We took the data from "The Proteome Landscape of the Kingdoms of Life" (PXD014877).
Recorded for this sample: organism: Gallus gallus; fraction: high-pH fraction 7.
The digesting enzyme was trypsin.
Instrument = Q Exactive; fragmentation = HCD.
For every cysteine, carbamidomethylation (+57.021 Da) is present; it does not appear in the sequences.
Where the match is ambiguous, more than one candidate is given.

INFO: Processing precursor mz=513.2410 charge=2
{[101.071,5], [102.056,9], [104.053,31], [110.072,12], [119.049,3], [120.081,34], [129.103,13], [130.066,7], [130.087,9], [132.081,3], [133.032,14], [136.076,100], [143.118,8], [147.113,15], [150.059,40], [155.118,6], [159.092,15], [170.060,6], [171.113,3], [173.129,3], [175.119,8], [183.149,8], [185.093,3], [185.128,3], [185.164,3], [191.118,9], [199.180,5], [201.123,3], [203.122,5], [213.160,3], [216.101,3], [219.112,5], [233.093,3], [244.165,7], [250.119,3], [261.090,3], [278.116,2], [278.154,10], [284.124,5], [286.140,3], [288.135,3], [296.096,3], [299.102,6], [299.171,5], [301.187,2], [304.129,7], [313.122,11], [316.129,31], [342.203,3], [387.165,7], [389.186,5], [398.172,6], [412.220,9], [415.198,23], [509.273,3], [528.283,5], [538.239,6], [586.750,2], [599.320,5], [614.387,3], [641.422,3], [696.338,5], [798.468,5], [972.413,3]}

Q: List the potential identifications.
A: WEVIANYM
Confidence: very strong

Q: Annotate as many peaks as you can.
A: y1 (150.059); y2 (313.122); b2 (316.129); b3 (415.198); b4 (528.283); b5 (599.320); b6-NH3 (696.338); a2 (288.135); IA internal (185.128); VI-CO internal (185.164); VI internal (213.160); NY-CO internal (250.119); NY internal (278.116); IAN internal (299.171); EVI internal (342.203); immonium E (102.056); immonium M (104.053); immonium Y (136.076); immonium W (159.092)

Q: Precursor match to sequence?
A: -1.3 ppm, based on a calculated m/z of 513.2417.